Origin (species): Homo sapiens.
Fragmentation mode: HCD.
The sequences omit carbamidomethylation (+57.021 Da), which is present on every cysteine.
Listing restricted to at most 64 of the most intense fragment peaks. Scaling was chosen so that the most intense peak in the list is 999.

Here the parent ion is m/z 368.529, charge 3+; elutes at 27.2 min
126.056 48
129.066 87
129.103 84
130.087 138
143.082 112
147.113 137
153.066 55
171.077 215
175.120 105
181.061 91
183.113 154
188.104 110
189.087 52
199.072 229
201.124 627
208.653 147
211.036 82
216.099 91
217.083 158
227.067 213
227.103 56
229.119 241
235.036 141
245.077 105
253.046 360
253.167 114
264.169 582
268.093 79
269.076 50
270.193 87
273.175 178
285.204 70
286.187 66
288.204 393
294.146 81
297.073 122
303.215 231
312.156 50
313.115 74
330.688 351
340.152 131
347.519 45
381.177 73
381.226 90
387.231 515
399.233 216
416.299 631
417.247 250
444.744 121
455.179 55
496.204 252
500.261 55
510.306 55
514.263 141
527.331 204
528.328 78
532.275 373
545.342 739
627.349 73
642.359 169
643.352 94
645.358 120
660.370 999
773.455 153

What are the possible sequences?
NTDLDELRK
Chance of being right: 99%
Other candidates: none close

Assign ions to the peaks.
mz,ion
147.113,y1 +K
303.215,y2 +R
416.299,y3 +L
208.653,y3++
545.342,y4 +E
273.175,y4++
660.370,y5 +D
330.688,y5++
773.455,y6 +L
387.231,y6++
444.744,y7++ +D
216.099,b2 +NT
129.103,y1-H2O
130.087,y1-NH3
285.204,y2-H2O
286.187,y2-NH3
527.331,y4-H2O
264.169,y4-H2O++
642.359,y5-H2O
199.072,b2-NH3
313.115,b3-H2O
188.104,a2
189.087,int TD-CO
201.124,int DL-CO
217.083,int TD
227.067,int DE-H2O
229.119,int DL
245.077,int DE
270.193,int LR
514.263,int DELR

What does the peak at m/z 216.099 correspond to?
The peak at m/z 216.099 is b2: the first 2 residues (NT), charge 1+.

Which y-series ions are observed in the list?
y1, y2, y3, y4, y5, y6 and y7.